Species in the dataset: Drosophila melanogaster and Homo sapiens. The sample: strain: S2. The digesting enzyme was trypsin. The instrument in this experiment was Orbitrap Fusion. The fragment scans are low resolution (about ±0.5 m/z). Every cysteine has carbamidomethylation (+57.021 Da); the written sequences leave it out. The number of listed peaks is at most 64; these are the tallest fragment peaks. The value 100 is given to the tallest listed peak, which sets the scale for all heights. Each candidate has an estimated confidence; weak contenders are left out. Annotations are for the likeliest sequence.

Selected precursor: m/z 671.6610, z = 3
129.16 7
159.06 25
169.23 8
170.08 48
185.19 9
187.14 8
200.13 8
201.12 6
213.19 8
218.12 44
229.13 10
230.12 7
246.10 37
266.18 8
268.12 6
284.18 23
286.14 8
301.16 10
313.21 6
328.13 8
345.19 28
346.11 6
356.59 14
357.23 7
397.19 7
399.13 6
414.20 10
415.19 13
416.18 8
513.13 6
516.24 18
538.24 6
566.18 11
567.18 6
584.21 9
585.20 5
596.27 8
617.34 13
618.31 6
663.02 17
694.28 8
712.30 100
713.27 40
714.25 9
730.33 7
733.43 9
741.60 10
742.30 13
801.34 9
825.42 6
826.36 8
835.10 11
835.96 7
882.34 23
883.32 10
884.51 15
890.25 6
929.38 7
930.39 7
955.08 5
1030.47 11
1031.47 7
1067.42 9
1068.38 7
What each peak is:
129.16,y(1)-18
159.06,imm W
218.12,a(2)
229.13,b(2)-17
246.10,b(2)
266.18,y(2)-18 or b(5)^2+
284.18,y(2)
328.13,b(3)-17
345.19,b(3)
356.59,y(10)^3+ or y(6)^2+
397.19,y(3)-18
414.20,b(4)-18
415.19,y(3)
516.24,y(4)
566.18,b(10)^2+
694.28,y(6)-18
712.30,y(6)
713.27,y(6) iso1
742.30,y(13)^2+
825.42,y(7)
835.10,y(15)^2+
882.34,y(8)
883.32,y(8) iso1
884.51,y(16)^2+
929.38,b(8)-17
1067.42,y(10)
1068.38,y(10) iso1
Candidate: NMVSVWNN[Deamidated]GQGIPVTMHK
Confidence: 80%
Also possible: NMVSVWN[Deamidated]NGQGIPVTMHK (confidence 10%)
Positional isomers that this scan does not fully resolve.
Organism: Drosophila melanogaster | Precursor neutral mass: 2011.961 Da